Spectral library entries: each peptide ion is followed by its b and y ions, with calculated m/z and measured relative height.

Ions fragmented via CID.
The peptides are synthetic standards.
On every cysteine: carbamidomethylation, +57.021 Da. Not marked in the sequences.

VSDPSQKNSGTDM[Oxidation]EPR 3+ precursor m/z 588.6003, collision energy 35
187.108 | 4 "b2";
272.172 | 12 "y2";
302.135 | 10 "b3";
332.142 | 2 "y5^2";
382.666 | 2 "y6^2";
401.214 | 2 "y3";
411.177 | 2 "y7^2";
428.712 | 2 "b8^2";
454.693 | 4 "y8^2";
472.228 | 8 "b9^2";
486.219 | 2 "b5";
500.738 | 4 "b10^2";
548.250 | 7 "y4";
551.262 | 5 "b11^2";
575.761 | 2 "y10^2";
608.776 | 5 "b12^2";
614.278 | 3 "b6";
639.791 | 2 "y11^2";
663.277 | 10 "y5";
682.293 | 2 "b13^2";
683.307 | 6 "y12^2";
731.833 | 100 "y13^2";
742.373 | 2 "b7";
746.815 | 12 "b14^2";
764.324 | 7 "y6";
789.347 | 64 "y14^2";
821.346 | 8 "y7";
832.863 | 26 "y15^2";
856.416 | 3 "b8";
908.378 | 3 "y8";
943.448 | 2 "b9";
1000.469 | 1 "b10"

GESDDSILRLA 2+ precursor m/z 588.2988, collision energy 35
187.071 | 5 "b2";
203.139 | 19 "y2";
274.103 | 3 "b3";
359.240 | 60 "y3";
389.130 | 4 "b4";
451.751 | 1 "y8^2";
472.324 | 64 "y4";
487.233 | 55 "b9^2";
495.267 | 19 "y9^2";
504.157 | 11 "b5";
543.775 | 100 "b10^2";
672.440 | 20 "y6";
704.273 | 20 "b7";
787.467 | 16 "y7";
817.357 | 23 "b8";
902.494 | 8 "y8";
973.458 | 71 "b9";
989.526 | 21 "y9"

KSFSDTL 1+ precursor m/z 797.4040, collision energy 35
233.150 | 3 "y2";
348.177 | 2 "y3";
363.203 | 9 "b3";
435.209 | 3 "y4";
450.235 | 7 "b4";
565.262 | 100 "b5";
582.277 | 16 "y5";
666.309 | 46 "b6";
669.309 | 12 "y6"

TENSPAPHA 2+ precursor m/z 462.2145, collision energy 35
227.114 | 1 "y2";
231.098 | 53 "b2";
324.167 | 9 "y3";
345.140 | 7 "b3";
347.169 | 4 "y7^2";
395.204 | 4 "y4";
411.691 | 2 "y8^2";
417.691 | 8 "b8^2";
432.173 | 32 "b4";
492.257 | 67 "y5";
529.225 | 1 "b5";
579.289 | 23 "y6";
600.262 | 3 "b6";
693.331 | 100 "y7"

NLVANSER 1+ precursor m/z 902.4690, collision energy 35
304.162 | 16 "y2";
327.203 | 100 "b3";
391.194 | 29 "y3";
398.240 | 51 "b4";
505.237 | 64 "y4";
512.283 | 15 "b5";
576.274 | 65 "y5";
599.315 | 35 "b6";
675.342 | 95 "y6";
728.357 | 53 "b7";
788.426 | 89 "y7"

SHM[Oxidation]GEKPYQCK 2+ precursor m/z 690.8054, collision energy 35
225.098 | 80 "b2";
307.143 | 50 "y2";
372.134 | 30 "b3";
435.202 | 20 "y3";
558.198 | 100 "b5";
578.760 | 70 "y9^2";
598.265 | 10 "y4";
617.753 | 30 "b10^2";
647.289 | 40 "y10^2";
695.318 | 20 "y5";
823.413 | 80 "y6";
946.409 | 30 "b8";
1009.477 | 100 "y8";
1074.467 | 50 "b9";
1156.513 | 100 "y9"

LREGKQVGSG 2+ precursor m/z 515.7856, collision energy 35
163.071 | 4 "y2";
220.093 | 6 "y3";
270.192 | 17 "b2";
288.161 | 2 "y6^2";
292.679 | 8 "b5^2";
319.161 | 12 "y4";
356.709 | 19 "b6^2";
381.193 | 2 "y8^2";
399.235 | 12 "b3";
406.243 | 88 "b7^2";
434.754 | 42 "b8^2";
447.220 | 21 "y5";
456.257 | 25 "b4";
459.244 | 21 "y9^2";
478.270 | 100 "b9^2";
575.315 | 6 "y6";
584.352 | 56 "b5";
632.336 | 12 "y7";
712.410 | 48 "b6";
761.379 | 15 "y8";
811.478 | 27 "b7";
868.500 | 4 "b8"

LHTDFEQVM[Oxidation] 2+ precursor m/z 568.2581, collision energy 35
166.053 | 14 "y1";
251.150 | 4 "b2";
265.122 | 31 "y2";
352.198 | 1 "b3";
393.180 | 13 "y3";
436.201 | 7 "b7^2";
467.225 | 10 "b4";
485.735 | 19 "b8^2";
522.223 | 9 "y4";
614.293 | 17 "b5";
669.291 | 2 "y5";
743.336 | 24 "b6";
871.394 | 46 "b7";
885.366 | 3 "y7";
970.463 | 100 "b8"

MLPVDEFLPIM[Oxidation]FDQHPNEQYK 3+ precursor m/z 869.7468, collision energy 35
832.391 | 62 "b7";
888.425 | 25 "y14^2";
945.475 | 6 "b8";
961.959 | 25 "y15^2";
1026.480 | 12 "y16^2";
1083.994 | 44 "y17^2";
1133.528 | 6 "y18^2";
1182.054 | 100 "y19^2"

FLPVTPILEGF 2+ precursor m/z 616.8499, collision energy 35
223.108 | 8 "y2";
261.160 | 6 "b2";
352.150 | 9 "y3";
358.213 | 4 "b3";
457.281 | 32 "b4";
465.234 | 15 "y4";
558.329 | 68 "b5";
578.318 | 4 "y5";
655.381 | 1 "b6";
675.371 | 100 "y6";
768.465 | 20 "b7";
776.419 | 48 "y7";
875.487 | 1 "y8";
881.549 | 11 "b8";
972.540 | 4 "y9";
1010.592 | 19 "b9";
1067.614 | 14 "b10"

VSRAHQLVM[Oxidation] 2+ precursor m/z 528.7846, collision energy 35
166.053 | 11 "y1";
265.122 | 14 "y2";
340.185 | 8 "b6^2";
343.209 | 2 "b3";
378.206 | 7 "y3";
396.727 | 51 "b7^2";
414.246 | 4 "b4";
435.734 | 2 "y7^2";
446.262 | 100 "b8^2";
479.250 | 4 "y8^2";
506.264 | 9 "y4";
551.305 | 20 "b5";
643.323 | 3 "y5";
679.363 | 17 "b6";
714.360 | 2 "y6";
792.448 | 22 "b7";
891.516 | 23 "b8"